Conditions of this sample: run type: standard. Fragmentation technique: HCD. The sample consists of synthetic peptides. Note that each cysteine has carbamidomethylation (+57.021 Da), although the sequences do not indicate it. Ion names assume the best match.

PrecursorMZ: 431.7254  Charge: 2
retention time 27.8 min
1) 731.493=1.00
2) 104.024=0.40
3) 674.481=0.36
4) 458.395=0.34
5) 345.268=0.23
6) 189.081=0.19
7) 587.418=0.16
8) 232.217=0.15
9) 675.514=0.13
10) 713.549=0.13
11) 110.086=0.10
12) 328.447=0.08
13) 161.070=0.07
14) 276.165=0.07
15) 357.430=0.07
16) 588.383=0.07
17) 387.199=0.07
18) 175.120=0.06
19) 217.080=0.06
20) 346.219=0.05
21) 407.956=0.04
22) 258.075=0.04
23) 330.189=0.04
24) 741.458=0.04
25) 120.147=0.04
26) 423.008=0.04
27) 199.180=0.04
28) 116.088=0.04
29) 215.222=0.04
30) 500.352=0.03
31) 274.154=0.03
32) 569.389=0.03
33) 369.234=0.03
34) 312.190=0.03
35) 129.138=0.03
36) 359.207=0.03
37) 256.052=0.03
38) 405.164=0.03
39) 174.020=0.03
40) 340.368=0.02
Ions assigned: 175.120: y1
Top candidate: MGSELIGR (0.60)